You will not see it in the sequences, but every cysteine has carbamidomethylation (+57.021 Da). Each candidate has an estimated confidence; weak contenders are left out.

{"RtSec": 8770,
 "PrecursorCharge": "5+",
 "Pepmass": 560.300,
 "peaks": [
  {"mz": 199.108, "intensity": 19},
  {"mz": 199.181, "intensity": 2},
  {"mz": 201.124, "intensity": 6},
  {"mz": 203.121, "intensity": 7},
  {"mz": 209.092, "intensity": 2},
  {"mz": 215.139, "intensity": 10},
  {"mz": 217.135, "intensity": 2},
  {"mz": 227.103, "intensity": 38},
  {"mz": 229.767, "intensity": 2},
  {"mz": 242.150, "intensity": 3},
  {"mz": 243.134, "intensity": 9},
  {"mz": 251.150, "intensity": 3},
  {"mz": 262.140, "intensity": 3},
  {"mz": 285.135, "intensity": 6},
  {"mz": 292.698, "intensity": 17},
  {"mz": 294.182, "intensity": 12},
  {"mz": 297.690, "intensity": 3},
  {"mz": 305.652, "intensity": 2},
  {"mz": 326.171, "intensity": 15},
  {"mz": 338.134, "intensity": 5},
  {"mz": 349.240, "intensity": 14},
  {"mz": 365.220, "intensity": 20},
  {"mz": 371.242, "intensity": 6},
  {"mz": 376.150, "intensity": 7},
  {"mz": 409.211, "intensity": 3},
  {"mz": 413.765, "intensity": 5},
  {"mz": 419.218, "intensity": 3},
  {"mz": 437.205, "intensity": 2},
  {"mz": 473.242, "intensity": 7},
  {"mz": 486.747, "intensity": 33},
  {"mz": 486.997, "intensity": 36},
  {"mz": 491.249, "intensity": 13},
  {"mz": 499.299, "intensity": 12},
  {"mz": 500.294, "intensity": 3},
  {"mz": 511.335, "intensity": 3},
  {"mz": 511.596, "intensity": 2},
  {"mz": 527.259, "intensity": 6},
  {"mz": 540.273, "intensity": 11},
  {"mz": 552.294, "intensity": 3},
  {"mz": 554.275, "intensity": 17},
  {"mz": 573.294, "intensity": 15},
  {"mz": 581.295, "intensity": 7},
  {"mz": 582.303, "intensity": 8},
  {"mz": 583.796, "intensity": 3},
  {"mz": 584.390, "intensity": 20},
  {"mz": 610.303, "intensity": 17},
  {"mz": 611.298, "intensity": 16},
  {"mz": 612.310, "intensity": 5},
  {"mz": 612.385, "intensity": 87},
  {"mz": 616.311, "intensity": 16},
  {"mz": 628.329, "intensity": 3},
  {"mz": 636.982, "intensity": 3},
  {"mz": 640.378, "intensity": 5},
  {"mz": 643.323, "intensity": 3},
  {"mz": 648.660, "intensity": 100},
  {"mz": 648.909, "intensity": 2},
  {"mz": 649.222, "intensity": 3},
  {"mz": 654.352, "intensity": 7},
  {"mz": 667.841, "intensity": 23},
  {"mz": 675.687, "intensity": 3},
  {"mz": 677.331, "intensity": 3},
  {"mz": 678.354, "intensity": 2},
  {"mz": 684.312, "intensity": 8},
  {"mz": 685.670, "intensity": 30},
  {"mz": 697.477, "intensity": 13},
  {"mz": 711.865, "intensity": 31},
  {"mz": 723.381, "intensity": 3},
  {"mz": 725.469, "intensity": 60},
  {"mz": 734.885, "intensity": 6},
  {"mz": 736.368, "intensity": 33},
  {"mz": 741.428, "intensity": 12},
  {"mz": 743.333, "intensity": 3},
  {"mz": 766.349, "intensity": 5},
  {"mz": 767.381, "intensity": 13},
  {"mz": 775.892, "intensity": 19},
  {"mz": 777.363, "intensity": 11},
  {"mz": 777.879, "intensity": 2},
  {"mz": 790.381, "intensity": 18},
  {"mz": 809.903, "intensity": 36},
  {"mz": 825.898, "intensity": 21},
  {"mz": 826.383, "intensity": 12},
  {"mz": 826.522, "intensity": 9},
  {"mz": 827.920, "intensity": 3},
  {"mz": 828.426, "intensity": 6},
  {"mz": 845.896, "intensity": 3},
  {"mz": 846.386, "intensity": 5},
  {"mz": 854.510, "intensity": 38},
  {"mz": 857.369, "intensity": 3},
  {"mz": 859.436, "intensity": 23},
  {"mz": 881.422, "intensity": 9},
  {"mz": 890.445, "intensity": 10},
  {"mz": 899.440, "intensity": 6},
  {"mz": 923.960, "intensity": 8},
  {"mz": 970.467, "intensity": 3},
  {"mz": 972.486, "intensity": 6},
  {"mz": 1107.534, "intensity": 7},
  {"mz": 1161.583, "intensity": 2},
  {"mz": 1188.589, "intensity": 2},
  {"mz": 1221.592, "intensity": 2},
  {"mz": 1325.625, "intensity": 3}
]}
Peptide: TLRAGLLEPEVFHLNPARSDTDAFK [high, 99%]
Bond coverage: 16 of 24; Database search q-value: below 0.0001; Source protein: Carnitine O-palmitoyltransferase 2, mitochondrial (Cpt2, P52825); Species: Mus musculus
Fragment ions:
- int(EP-CO), 199.108
- int(EP-H2O), 209.092
- b2, 215.139
- int(EP), 227.103
- int(AGL), 242.150
- int(LE), 243.134
- int(HL), 251.150
- int(FH), 285.135
- y2, 294.182
- b6-H2O²⁺, 297.690
- int(PEV), 326.171
- y3, 365.220
- b3, 371.242
- int(PEVF), 473.242
- y13³⁺, 491.249
- b5, 499.299
- int(PARSD), 527.259
- y14³⁺, 540.273
- y10²⁺, 554.275
- y15³⁺, 573.294
- y5, 581.295
- a6, 584.390
- int(PEVFH), 610.303
- y11²⁺, 611.298
- b6, 612.385
- y16³⁺, 616.311
- y17³⁺, 648.660
- y12²⁺, 667.841
- a7, 697.477
- int(PEVFHL), 723.381
- b7, 725.469
- y13²⁺, 736.368
- y14²⁺, 809.903
- a8, 826.522
- b8, 854.510
- y15²⁺, 859.436
- y16²⁺, 923.960
- y17²⁺, 972.486
- y11, 1221.592

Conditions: The sample analysed here came from Mus musculus. Recorded for this sample: material: primary hepatocytes; genotype: liver-specific Cluh knockout. Digestion enzyme: trypsin. Run on Q Exactive, fragmented with HCD.